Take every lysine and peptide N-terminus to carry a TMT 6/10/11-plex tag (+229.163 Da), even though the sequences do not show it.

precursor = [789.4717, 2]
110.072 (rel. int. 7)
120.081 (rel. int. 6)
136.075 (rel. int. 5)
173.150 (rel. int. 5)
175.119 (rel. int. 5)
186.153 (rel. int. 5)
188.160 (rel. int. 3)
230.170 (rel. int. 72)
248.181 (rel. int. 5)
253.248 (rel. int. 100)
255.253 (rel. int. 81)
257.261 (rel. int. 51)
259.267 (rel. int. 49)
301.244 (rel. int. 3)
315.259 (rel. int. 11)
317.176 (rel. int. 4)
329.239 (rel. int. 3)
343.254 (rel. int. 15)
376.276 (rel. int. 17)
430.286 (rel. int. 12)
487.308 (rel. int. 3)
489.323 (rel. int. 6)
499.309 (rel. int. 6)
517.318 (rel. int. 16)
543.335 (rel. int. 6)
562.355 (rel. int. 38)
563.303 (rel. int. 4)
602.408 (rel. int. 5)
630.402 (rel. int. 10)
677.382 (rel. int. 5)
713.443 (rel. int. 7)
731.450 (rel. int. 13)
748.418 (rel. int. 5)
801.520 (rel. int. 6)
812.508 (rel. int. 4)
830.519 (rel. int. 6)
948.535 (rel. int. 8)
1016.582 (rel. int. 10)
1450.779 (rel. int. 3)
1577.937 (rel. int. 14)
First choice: LSSITVADWK
Conf.: very high, 99%
Calculated mass: 1576.9230 Da; Matched intensity: 44%; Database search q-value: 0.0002; From protein: Leucine-rich repeat-containing N-terminal plant-type domain-containing protein (KIW84_057927, A0A9D4X4H5); Residues: 112-121; Stretches of unproven order: none
Annotated peaks:
376.276	y1
562.355	y2
677.382	y3
748.418	y4
948.535	y6
343.254	b1
430.286	b2
517.318	b3
630.402	b4
731.450	b5
830.519	b6
1016.582	b8
499.309	b3-H2O
713.443	b5-H2O
812.508	b6-H2O
315.259	a1
489.323	a3
602.408	a4
1577.937	precursor
230.170	whole tag

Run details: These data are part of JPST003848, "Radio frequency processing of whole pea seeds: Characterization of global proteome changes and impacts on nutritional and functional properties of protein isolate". Species sampled: Lathyrus oleraceus subsp. oleraceus. The sample: material: seed protein isolate. Digestion of the proteins employed trypsin. Which instrument? Q Exactive.